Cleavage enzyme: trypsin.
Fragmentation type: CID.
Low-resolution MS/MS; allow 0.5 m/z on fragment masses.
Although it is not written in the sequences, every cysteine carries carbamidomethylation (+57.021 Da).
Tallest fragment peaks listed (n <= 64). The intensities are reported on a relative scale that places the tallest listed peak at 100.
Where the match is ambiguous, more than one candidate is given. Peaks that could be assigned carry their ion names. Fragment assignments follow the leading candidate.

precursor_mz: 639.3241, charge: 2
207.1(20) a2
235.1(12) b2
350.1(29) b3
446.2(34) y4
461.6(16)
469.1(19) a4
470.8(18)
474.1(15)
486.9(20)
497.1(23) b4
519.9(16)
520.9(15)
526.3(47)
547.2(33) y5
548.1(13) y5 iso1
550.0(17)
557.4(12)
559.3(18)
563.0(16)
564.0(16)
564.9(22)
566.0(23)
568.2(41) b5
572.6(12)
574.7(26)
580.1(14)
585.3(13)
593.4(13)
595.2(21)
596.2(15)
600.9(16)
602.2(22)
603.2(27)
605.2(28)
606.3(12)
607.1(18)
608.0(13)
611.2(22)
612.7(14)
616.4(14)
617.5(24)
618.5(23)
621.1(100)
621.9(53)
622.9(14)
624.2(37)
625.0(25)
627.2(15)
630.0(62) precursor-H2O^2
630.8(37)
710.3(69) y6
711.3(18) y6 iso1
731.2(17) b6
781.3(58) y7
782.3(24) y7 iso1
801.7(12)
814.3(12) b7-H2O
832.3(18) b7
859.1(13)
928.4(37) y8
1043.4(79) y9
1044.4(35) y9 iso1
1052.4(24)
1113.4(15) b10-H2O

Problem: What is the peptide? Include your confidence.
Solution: {"SFDFAYTSVLK": 0.99}

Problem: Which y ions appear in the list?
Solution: y4, y5, y6, y7, y8 and y9.

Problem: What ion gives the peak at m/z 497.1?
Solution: The peak at m/z 497.1 is assigned to b4, which represents the first 4 residues (SFDF), charge 1+.